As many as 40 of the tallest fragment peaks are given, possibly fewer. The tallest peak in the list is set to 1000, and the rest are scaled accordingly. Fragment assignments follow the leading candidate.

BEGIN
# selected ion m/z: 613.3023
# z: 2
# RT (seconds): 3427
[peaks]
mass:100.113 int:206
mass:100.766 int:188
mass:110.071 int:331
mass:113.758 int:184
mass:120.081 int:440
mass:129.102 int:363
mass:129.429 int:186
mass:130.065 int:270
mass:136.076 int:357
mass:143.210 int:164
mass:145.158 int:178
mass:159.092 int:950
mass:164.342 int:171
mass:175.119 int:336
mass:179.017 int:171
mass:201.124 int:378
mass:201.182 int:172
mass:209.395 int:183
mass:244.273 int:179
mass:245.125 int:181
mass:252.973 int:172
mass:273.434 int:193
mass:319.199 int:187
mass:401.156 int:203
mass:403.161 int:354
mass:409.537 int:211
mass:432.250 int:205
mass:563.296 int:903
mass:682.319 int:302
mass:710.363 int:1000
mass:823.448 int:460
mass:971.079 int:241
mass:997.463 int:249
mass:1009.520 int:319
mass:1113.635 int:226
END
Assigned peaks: y1 (175.119) | y4 (563.296) | y5 (710.363) | y6 (823.448) | y7 (1009.520) | b3 (403.161) | immonium F (120.081) | immonium Y (136.076) | immonium W (159.092)
Best candidate: TDWLFPQYR [0.99]
Mods: none
Chemical formula: C59H80N14O15
Explained intensity: 47%
Protein match: 3-methyl-2-oxobutanoate dehydrogenase subunit alpha (bkdA, P9WIS3)
Neutral mass: 1224.590 Da

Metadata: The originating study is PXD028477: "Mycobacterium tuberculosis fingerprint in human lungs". Species listed for the study: Homo sapiens and Mycobacterium tuberculosis H37Rv. Conditions of this sample: material: exhaled breath condensate; extract: total protein, trypsin digest. The protein sample was treated with trypsin for digestion. Instrument for these spectra: Q Exactive HF-X.